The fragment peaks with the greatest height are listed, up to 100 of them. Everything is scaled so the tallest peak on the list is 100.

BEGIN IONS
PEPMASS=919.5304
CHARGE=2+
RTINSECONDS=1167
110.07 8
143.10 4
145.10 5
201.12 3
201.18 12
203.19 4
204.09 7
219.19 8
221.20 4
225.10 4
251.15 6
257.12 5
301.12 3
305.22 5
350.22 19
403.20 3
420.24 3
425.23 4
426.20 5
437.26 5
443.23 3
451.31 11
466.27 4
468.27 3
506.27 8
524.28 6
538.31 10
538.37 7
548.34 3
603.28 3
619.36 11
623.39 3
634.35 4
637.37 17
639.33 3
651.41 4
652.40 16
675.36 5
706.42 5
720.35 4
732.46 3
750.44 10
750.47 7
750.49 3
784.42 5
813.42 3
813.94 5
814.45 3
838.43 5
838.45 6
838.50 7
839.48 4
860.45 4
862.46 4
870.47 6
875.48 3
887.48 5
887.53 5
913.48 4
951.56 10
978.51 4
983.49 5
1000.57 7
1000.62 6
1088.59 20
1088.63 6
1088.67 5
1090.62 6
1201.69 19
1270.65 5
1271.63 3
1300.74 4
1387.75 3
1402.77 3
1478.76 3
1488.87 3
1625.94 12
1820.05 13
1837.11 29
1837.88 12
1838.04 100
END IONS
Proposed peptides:
#1 VIHSSLIHLWNSK(+304.21)	0.99
Modified residues: an iTRAQ 8-plex tag on K13 | Chemical formula: C78[13C]7H136N23[15N]O21 | Mass error: -3.0 ppm | Cleavages seen: 10 of 12 | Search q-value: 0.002
Fragment ions: 110.07 immonium H | 350.22 b3 | 437.26 b4 | 451.31 y1 | 506.27 b5-H2O | 524.28 b5 | 619.36 b6-H2O | 637.37 b6 | 652.40 y3 | 750.44 b7 | 951.56 y5 | 1088.63 y6 | 1201.69 y7 | 1300.74 b11 | 1387.75 b12 | 1488.87 y10 | 1625.94 y11

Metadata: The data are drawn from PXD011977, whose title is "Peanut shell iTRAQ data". The sample material stems from Arachis hypogaea. The sample: run type: fraction series; material: shell; extract: high-pH reversed-phase peptide fraction; itraq channels: mixed treatment conditions. Protease for the digest: trypsin. Tandem mass spectra were obtained on TripleTOF 5600.